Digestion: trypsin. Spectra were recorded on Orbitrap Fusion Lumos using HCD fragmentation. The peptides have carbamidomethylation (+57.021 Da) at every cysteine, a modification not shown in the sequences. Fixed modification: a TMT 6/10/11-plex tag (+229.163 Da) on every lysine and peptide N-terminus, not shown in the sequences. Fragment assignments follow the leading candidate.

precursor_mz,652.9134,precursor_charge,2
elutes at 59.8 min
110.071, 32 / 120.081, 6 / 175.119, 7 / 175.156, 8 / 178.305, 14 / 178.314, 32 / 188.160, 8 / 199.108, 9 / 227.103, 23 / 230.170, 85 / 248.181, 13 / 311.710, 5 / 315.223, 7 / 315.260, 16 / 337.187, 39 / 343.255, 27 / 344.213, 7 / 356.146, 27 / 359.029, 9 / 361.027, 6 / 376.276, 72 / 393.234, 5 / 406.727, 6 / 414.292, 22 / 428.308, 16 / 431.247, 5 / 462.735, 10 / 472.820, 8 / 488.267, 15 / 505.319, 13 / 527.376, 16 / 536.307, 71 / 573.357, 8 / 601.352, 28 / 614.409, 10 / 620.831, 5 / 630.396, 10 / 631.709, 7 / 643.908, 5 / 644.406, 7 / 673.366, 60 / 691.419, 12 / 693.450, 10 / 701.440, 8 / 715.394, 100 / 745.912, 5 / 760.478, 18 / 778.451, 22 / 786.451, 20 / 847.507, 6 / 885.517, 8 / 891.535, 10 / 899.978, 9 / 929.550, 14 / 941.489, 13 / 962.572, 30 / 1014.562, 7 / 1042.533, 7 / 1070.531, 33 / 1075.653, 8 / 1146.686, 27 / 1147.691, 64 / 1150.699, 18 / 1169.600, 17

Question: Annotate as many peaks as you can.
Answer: 230.170 -> cleaved tag; 315.260 -> a1; 343.255 -> b1; 376.276 -> y1; 414.292 -> b2; 505.319 -> y2; 527.376 -> b3; 614.409 -> b4; 643.908 -> precursor-H2O++; 644.406 -> precursor-NH3++; 691.419 -> y4; 701.440 -> b5; 778.451 -> y5; 891.535 -> y6; 929.550 -> b7; 962.572 -> y7

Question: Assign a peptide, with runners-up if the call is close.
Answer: IALSSVEK
Chance of being right: 0.99
Next best: none found

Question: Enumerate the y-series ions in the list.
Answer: y1, y2, y4, y5, y6 and y7.